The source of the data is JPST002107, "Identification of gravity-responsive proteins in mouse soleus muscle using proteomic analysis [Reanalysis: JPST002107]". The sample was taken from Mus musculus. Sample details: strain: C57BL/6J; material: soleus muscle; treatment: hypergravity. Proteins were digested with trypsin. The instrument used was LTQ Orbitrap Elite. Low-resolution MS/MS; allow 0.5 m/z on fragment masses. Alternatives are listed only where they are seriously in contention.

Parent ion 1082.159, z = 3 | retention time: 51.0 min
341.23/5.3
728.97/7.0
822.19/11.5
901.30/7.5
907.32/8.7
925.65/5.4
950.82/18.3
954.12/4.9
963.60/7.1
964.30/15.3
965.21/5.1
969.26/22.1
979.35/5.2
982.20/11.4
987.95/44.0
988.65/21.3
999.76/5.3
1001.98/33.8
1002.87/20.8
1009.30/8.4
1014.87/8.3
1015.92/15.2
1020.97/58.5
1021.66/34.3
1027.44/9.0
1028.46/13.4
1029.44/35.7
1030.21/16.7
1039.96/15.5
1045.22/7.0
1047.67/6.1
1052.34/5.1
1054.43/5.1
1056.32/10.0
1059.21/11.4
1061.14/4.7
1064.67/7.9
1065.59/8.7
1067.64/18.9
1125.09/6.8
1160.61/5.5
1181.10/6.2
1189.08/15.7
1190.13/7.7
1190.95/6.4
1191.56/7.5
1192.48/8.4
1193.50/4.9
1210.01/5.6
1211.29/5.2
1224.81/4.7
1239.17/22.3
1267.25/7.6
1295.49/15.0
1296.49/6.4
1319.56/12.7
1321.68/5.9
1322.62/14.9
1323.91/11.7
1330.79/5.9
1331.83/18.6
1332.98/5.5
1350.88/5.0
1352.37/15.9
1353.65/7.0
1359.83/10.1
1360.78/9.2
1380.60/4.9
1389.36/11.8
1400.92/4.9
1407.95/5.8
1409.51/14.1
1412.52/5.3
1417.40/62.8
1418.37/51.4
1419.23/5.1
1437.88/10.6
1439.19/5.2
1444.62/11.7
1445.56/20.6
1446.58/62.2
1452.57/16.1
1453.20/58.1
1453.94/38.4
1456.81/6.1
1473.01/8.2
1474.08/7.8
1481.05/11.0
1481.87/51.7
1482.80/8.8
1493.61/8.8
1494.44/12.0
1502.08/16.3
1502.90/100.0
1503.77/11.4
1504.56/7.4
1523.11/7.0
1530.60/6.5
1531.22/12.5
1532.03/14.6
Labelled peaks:
1191.56,y9+
1319.56,y10+ +K
728.97,y11++ +H
950.82,y15++
1014.87,y16++ +K
1160.61,y18++ +EY
1210.01,y19++ +V
1267.25,y20++ +N
1417.40,y23++ +GDQ
1452.57,y24++ +A
1502.08,y25++ +V
1001.98,y25+++
341.23,b3+ +[+57.0215]-AIV
925.65,b9+
1054.43,b10+ +E
963.60,b17++
1027.44,b18++ +K
Sequence: [+57.0215]-AIVAGDQNVEYKGTVWHKDC[+57.0215]FTC[+57.0215]SNC[+57.0215]K, probability 0.50 / AIVAGD[+57.0215]QNVEYKGTVWHKDC[+57.0215]FTC[+57.0215]SNC[+57.0215]K, probability 0.10 / AIVAGDQNVEYK[+57.0215]GTVWHKDC[+57.0215]FTC[+57.0215]SNC[+57.0215]K, probability 0.05
Measured neutral mass: 3243.455 Da